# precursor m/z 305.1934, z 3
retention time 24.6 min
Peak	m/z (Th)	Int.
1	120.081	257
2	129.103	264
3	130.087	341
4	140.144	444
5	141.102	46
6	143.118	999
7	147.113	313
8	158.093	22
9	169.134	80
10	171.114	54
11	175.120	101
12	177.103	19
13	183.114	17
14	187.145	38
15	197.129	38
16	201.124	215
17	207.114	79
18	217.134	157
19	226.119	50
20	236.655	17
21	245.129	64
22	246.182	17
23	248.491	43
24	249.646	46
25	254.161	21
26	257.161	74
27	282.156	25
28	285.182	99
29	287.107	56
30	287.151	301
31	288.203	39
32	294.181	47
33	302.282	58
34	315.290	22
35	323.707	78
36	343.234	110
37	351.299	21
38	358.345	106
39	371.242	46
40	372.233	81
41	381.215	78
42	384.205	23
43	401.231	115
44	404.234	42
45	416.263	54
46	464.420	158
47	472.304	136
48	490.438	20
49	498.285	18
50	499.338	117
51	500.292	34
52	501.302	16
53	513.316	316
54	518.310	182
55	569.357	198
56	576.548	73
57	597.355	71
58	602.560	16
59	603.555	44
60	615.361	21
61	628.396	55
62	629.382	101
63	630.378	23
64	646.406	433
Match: GIPFRPVK
Chance of being right: 0.99
Other candidates: n/a
Molecular formula: C44H72N12O9
Calculated monoisotopic mass: 912.5545 Da
Precursor mass error: +4.2 ppm
Share of listed intensity explained: 52%
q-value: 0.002
Source protein: tRNA (uracil-5-)-methyltransferase homolog A (TRMT2A, Q8IZ69)
Protein's organism: Homo sapiens
Observed mass: 912.558 Da
Order not fixed by the main ion series: G1-I2
Ions assigned: 120.081 [imm. F], 129.103 [y1-H2O], 130.087 [y1-NH3], 143.118 [a2], 147.113 [y1], 169.134 [internal PV-CO], 171.114 [b2], 197.129 [internal PV], 217.134 [internal PF-CO], 245.129 [internal PF], 246.182 [y2], 248.491 [y6^3], 254.161 [internal RP], 323.707 [y5^2], 343.234 [y3], 372.233 [y6^2], 401.231 [internal PFR], 498.285 [internal PFRP], 499.338 [y4], 597.355 [internal PFRPV], 629.382 [y5-NH3], 646.406 [y5]

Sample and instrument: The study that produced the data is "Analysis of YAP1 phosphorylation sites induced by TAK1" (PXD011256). The sample material stems from Homo sapiens. Experimental condition: strain: HEK293T; material: cells; genotype: Flag-YAP with HA-TAK1 kinase-dead overexpression; extract: anti-Flag immunoprecipitate (YAP). The proteins were cleaved with trypsin. Spectra from LTQ Orbitrap Elite, fragmentation method HCD.